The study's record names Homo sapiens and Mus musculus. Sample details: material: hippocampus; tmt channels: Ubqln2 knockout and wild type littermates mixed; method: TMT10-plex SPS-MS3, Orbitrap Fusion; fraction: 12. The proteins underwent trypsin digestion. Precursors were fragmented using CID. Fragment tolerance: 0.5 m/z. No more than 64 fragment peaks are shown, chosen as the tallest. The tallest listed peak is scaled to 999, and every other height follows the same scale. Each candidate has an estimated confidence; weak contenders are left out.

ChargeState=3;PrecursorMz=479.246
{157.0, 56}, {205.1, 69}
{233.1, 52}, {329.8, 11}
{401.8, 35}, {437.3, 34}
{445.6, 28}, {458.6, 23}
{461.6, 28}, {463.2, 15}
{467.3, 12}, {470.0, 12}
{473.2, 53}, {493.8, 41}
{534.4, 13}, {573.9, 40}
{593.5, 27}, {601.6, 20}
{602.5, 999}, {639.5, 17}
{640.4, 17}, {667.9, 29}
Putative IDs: {"TMGC(+57.02)LATTHSK(+229.16)": "99%"}
Chemical formula: C56[13C]4H103N16[15N]O19S2
Explained intensity: 81%
Cleavages seen: 6 of 10
Observed mass: 1434.716 Da
Residues whose order the peaks leave open: T7-K11
Assigned peaks: {"205.1": "a2", "233.1": "b2", "401.8": "y5^2", "437.3": "y6^2", "493.8": "y7^2", "573.9": "y8^2", "593.5": "y9-H2O^2", "602.5": "y9^2", "667.9": "y10^2"}